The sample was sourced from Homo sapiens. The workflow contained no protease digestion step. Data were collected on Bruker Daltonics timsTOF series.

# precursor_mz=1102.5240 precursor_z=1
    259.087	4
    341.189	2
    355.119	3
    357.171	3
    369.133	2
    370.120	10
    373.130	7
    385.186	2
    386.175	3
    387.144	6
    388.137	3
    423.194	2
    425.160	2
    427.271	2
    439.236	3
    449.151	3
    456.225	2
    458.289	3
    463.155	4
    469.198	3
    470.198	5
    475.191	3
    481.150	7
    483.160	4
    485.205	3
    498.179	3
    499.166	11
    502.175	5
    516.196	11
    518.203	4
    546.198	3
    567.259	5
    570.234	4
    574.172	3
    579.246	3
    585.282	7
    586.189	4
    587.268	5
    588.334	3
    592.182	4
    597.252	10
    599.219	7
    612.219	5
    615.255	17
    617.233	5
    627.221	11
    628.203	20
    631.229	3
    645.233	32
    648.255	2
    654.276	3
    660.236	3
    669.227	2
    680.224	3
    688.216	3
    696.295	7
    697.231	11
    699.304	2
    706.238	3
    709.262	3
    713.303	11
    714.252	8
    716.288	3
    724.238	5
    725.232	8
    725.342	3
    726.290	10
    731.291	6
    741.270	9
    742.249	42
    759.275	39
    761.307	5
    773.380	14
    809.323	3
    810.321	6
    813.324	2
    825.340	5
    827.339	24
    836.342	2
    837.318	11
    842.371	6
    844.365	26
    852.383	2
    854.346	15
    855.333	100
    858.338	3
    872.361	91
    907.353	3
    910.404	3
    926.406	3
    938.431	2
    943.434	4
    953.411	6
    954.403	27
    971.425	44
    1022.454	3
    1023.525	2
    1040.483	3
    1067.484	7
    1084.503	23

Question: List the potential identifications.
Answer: QEEEENIVL
Match confidence: 0.99

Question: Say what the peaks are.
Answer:
- 259.087: internal EE
- 355.119: internal EEN-H2O
- 357.171: internal ENI
- 370.120: internal EEE-H2O
- 373.130: internal EEN
- 387.144: b3
- 388.137: internal EEE
- 458.289: y4
- 498.179: b4-H2O
- 499.166: b4-NH3
- 502.175: internal EEEN
- 516.196: b4
- 617.233: a5
- 627.221: b5-H2O
- 628.203: b5-NH3
- 645.233: b5
- 731.291: a6
- 741.270: b6-H2O
- 742.249: b6-NH3
- 759.275: b6
- 844.365: a7
- 854.346: b7-H2O
- 855.333: b7-NH3
- 872.361: b7
- 943.434: a8
- 953.411: b8-H2O
- 954.403: b8-NH3
- 971.425: b8
- 1084.503: prec-H2O